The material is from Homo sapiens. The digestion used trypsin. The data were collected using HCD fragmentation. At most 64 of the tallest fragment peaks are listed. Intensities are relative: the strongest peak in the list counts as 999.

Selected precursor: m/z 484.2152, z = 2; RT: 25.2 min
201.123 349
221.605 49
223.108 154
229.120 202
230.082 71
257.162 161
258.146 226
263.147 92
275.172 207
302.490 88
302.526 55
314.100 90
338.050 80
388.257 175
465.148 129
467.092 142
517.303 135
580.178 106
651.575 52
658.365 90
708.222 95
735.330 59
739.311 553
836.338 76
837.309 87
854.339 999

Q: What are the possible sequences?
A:
* LDC[Cysteinyl]ELQK (90%)

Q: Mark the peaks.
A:
mz,ion
275.172,y2 +QK
388.257,y3 +L
517.303,y4 +E
739.311,y5 +C[Cysteinyl]
854.339,y6 +D
229.120,b2 +LD
580.178,b4 +C[Cysteinyl]E
257.162,y2-H2O
258.146,y2-NH3
836.338,y6-H2O
837.309,y6-NH3
201.123,a2
338.050,internal DC[Cysteinyl]
465.148,internal C[Cysteinyl]EL
467.092,internal DC[Cysteinyl]E

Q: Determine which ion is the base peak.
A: The ion y6 gives the peak at m/z 854.339; it corresponds to the last 6 residues (DCELQK), charge 1+.

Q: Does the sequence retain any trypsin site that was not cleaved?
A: It has none.